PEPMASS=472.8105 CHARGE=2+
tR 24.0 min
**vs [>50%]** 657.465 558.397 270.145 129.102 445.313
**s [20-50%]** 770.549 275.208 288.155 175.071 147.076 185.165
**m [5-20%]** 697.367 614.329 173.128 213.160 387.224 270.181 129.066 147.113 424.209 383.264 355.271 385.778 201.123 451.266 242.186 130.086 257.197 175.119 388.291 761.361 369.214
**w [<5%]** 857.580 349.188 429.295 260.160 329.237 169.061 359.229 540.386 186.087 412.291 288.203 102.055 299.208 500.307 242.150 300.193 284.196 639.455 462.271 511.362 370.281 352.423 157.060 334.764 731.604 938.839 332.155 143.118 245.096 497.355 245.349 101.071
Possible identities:
* SSIVLGIKK, probability 0.99
Cleavages seen: 8 of 8; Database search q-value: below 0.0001; From protein: YD repeat protein (Fjoh_0606, A5FMC0); Position in protein: 2925-2933; Observed mass: 943.606 Da
Matched peaks: y1 = 147.113, y2 = 275.208, y3 = 388.291, y4 = 445.313, y5 = 558.397, y6 = 657.465, y6^2 = 329.237, y7 = 770.549, y7^2 = 385.778, y8 = 857.580, y8^2 = 429.295, b2 = 175.071, b3 = 288.155, b4 = 387.224, b5 = 500.307, y1-18 = 129.102, y1-17 = 130.086, y2-18 = 257.197, y3-18 = 370.281, b2-18 = 157.060, b3-18 = 270.145, b4-18 = 369.214, a2 = 147.076, a3 = 260.160, a4 = 359.229, int(SI-28) = 173.128, int(IV-28) = 185.165, int(SI) = 201.123, int(IV) = 213.160, int(IK) = 242.186, int(VLG) = 270.181, int(LGI) = 284.196, int(GIK) = 299.208, int(SIV) = 300.193, int(IVLG) = 383.264, int(LGIK) = 412.291

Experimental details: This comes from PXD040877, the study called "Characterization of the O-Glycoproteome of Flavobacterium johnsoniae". Source organism: Flavobacterium johnsoniae UW101. Experimental condition: strain: UW101; extract: SDS-PAGE gel bands, trypsin digest. The sample was digested using trypsin. Tandem mass spectra were obtained on Orbitrap Fusion Lumos.